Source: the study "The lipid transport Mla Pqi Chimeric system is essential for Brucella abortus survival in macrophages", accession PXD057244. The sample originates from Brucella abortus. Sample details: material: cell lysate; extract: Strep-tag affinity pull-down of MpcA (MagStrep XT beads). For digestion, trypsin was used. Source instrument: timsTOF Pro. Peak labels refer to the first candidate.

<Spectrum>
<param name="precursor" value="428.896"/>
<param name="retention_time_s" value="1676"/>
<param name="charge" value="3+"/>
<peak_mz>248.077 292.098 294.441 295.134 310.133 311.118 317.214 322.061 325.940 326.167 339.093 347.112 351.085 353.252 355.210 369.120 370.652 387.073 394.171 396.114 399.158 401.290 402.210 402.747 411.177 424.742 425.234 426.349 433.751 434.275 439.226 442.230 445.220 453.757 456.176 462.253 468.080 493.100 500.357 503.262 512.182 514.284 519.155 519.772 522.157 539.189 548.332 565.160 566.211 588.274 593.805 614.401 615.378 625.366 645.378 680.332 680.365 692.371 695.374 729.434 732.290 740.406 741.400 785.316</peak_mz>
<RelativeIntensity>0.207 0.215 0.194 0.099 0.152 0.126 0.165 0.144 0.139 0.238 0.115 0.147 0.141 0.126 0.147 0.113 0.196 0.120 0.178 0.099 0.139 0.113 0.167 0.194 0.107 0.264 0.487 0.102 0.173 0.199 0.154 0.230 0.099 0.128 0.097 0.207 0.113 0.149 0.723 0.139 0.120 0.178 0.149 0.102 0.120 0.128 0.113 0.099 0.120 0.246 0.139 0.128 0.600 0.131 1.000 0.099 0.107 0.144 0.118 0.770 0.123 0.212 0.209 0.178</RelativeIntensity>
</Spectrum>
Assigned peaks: y3 = 401.290; y7-H2O^2+ = 424.742; y7-NH3^2+ = 425.234; y7^2+ = 433.751; NDVL internal = 442.230; y8^2+ = 462.253; y4 = 500.357; y9^2+ = 519.772; y5 = 615.378; y6 = 729.434; b7 = 785.316
Best hit: VFDGHNDVLLR - 0.99
PTMs: none | Formula: C57H89N17O17 | Monoisotopic mass: 1283.6622 Da | Share of listed intensity explained: 31% | Bond coverage: 7 of 10 | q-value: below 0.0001 | Protein: Renal dipeptidase family protein (BruAb2_0572, Q578E5) | Order not shown by the fragments: V1-F2, L9-R11